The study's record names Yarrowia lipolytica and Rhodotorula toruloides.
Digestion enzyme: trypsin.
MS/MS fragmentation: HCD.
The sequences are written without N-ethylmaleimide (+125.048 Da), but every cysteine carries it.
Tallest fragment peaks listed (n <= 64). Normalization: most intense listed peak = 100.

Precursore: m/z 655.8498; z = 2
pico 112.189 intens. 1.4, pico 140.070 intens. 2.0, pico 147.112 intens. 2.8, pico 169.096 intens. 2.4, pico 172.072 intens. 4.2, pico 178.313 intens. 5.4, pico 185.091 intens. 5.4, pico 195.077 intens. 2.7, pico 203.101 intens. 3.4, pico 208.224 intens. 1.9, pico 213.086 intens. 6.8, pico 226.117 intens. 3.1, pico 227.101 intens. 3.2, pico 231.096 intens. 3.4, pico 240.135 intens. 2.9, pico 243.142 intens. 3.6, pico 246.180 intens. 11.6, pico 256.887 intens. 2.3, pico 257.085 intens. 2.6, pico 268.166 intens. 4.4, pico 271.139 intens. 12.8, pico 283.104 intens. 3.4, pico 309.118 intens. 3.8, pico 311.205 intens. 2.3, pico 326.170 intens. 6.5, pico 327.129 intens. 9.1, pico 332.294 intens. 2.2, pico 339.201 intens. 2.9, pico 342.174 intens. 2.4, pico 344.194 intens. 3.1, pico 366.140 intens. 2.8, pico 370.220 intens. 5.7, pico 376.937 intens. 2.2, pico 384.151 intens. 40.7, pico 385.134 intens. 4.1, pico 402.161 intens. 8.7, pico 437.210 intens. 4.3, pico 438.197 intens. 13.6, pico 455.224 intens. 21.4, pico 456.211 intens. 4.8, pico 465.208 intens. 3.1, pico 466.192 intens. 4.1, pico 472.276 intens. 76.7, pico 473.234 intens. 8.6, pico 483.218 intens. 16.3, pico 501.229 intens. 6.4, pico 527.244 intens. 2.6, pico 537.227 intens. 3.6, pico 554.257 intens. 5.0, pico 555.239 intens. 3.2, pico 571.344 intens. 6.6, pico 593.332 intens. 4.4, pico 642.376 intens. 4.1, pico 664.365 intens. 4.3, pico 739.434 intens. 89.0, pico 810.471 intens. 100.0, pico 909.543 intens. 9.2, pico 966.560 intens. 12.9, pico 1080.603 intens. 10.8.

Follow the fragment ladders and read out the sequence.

The neutral mass of the precursor (m/z 655.8498, 2+) is 1309.685 Da.

y series | from C-terminus | start H2O + H+ (19.018):
y1 147.112: +128.094 = K
y2 246.180: +99.068 = V
y4 472.276: +226.096 = perhaps E + P (order unknown)
y5 571.344: +99.068 = V
y6 642.376: +71.032 = A
y7 739.434: +97.058 = P
y8 810.471: +71.037 = A
y9 909.543: +99.072 = V
y10 966.560: +57.017 = G
y11 1080.603: +114.043 = N
Last y ion to MH+: 230.09 = perhaps E + T, or M + V (order unknown)

b series read N-terminus first; origin at a proton (1.007):
b2 231.096: +230.089 = perhaps E + T (order unknown)
b4 402.161: +171.065 = perhaps G + N (order unknown)
b5 501.229: +99.068 = V

These singly charged ions give only part of the sequence: [gap 230.089]NGVAPAV[gap 226.096]VK.

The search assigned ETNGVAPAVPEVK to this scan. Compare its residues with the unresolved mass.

The gap of 230.089 is ET, calculated 230.090.
The gap of 226.096 is PE, calculated 226.095.
The peptide's calculated mass is 1309.688 Da.

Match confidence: 99%
Peak annotations: 810.471 y8 | 739.434 y7 | 472.276 y4 | 384.151 b4-H2O | 483.218 b5-H2O | 966.560 y10 | 271.139 internal-NGV | 246.180 y2 | 1080.603 y11 | 909.543 y9 | 327.129 b3-H2O | 402.161 b4 | 473.234 a5 | 213.086 b2-H2O | 571.344 y5 | 326.170 internal-VPE | 501.229 b5 | 370.220 y7++ | 554.257 b6-H2O | 593.332 internal-PAVPEV | 268.166 internal-VAP | 172.072 internal-NG | 642.376 y6 | 385.134 b4-NH3 | 203.101 a2 | 231.096 b2 | 555.239 b6-NH3 | 227.101 internal-PE | 339.201 internal-VAPA | 240.135 internal-APA | 147.112 y1 | 342.174 internal-NGVA | 169.096 internal-AP